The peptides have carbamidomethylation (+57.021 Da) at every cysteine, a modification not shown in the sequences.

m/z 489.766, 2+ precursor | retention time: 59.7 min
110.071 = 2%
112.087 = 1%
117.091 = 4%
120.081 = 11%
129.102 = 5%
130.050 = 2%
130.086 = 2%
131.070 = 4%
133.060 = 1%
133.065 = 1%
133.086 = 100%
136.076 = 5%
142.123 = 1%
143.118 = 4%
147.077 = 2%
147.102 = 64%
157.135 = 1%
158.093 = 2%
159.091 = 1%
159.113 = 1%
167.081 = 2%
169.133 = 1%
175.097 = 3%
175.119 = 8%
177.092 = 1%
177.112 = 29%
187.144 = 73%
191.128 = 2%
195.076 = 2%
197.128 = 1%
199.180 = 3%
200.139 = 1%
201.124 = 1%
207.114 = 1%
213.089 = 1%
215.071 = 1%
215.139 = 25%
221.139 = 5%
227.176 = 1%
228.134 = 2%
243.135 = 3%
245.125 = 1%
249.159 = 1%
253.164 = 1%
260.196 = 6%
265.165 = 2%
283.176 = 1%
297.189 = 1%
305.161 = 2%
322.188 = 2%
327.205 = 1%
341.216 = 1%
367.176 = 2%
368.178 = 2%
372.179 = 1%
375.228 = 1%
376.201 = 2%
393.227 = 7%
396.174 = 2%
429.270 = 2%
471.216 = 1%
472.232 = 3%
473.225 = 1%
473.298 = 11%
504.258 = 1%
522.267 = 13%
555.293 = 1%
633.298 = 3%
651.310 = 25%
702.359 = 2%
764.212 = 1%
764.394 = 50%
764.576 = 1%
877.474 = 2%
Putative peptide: TLLEEAFR
ID confidence: 99%
Not ruled out: -
Mods: none
Chemical formula: C44H71N11O14
Theoretical neutral mass: 977.5182 Da
Neutral mass: 977.517 Da
Order not fixed by the main ion series: none
Assigned peaks: 112.087 Imm-R-NH3 | 120.081 Imm-F | 158.093 y1-NH3 | 175.119 y1 | 187.144 a2 | 197.128 b2-H2O | 199.180 internal LL-CO | 215.139 b2 | 227.176 internal LL | 243.135 internal LE | 305.161 y2-NH3 | 322.188 y2 | 372.179 internal LEE | 376.201 y3-NH3 | 393.227 y3 | 504.258 y4-H2O | 522.267 y4 | 633.298 y5-H2O | 651.310 y5 | 764.394 y6 | 877.474 y7

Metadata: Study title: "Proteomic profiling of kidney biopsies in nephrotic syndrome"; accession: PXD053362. Organism: Homo sapiens. Conditions of this sample: material: laser-microdissected kidney biopsy tissue (FFPE); clinical group: idiopathic nephrotic syndrome. The enzyme used for digestion was trypsin. Which instrument and fragmentation? Orbitrap Exploris 480 and HCD.